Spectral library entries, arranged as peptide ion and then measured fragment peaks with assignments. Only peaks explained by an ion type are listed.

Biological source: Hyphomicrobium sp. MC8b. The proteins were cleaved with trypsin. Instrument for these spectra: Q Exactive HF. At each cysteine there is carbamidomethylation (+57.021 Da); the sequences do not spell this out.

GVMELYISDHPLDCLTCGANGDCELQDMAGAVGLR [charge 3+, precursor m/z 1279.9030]
288.139: 13% "b_3"
290.079: 12% "CE internal"
328.199: 10% "y_3-NH3"
345.224: 86% "y_3"
374.174: 21% "MEL internal"
417.180: 18% "b_4"
444.292: 52% "y_4"
502.270: 13% "a_5"
515.329: 23% "y_5"
530.262: 14% "b_5"
572.352: 94% "y_6"
643.389: 67% "y_7"
693.330: 13% "b_6"
774.430: 100% "y_8"
889.456: 95% "y_9"
1000.493: 20% "y_10-NH3"
1017.515: 94% "y_10"
1130.601: 66% "y_11"
1145.532: 18% "b_10"
1259.641: 35% "y_12"
1419.674: 52% "y_13"
1470.706: 15% "b_13"
1534.707: 19% "y_14"
1591.722: 52% "y_15"
1630.730: 11% "b_14"
1688.739: 11% "y_16-NH3"
1705.767: 32% "y_16"
1743.797: 12% "b_15"
1826.865: 11% "b_16-H2O"
1833.829: 16% "y_18"
Estimated probability: 99%

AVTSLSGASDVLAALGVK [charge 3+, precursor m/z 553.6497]
129.102: 29% "y_1-H2O"
130.087: 25% "y_1-NH3"
143.118: 99% "a_2"
147.113: 38% "y_1"
157.134: 24% "LA-CO internal"
171.076: 14% "TS-H2O internal"
171.113: 50% "b_2"
173.129: 16% "VT-CO internal"
185.129: 32% "LA internal"
189.088: 10% "TS internal"
201.124: 20% "VT internal"
216.098: 14% "SGA internal"
242.151: 37% "ALG internal"
246.182: 15% "y_2"
256.165: 19% "LAA internal"
272.162: 12% "b_3"
303.204: 56% "y_3"
313.187: 29% "AALG internal"
341.183: 15% "b_4-H2O"
416.286: 38% "y_4"
454.267: 13% "b_5-H2O"
487.323: 52% "y_5"
558.362: 100% "y_6"
671.445: 84% "y_7"
770.515: 16% "y_8"
871.414: 11% "b_10-H2O"
885.535: 12% "y_9"
889.426: 10% "b_10"
972.575: 14% "y_10"
1100.630: 12% "y_12"
Estimated probability: 99%

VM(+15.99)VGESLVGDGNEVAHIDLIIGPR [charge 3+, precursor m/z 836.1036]
173.128: 14% "SL-CO internal"
175.119: 16% "y_1"
183.113: 16% "b_2-CH4SO"
187.071: 10% "GE internal"
201.123: 17% "SL internal"
219.116: 21% "a_2"
247.111: 93% "b_2"
256.093: 13% "GES-H2O internal"
272.172: 10% "y_2"
274.103: 18% "GES internal"
282.181: 13% "b_3-CH4SO"
329.193: 31% "y_3"
339.203: 10% "b_4-CH4SO"
346.180: 13% "b_3"
442.278: 19% "y_4"
517.308: 11% "y_9^2"
555.362: 12% "y_5"
668.445: 65% "y_6"
752.420: 25% "y_14^2"
783.472: 43% "y_7"
838.449: 28% "y_16^2"
887.965: 14% "y_17^2"
896.553: 53% "y_8"
1033.617: 77% "y_9"
1104.654: 100% "y_10"
1203.725: 36% "y_11"
1503.832: 25% "y_14"
1675.883: 38% "y_16"
1774.937: 10% "y_17"
Estimated probability: 99%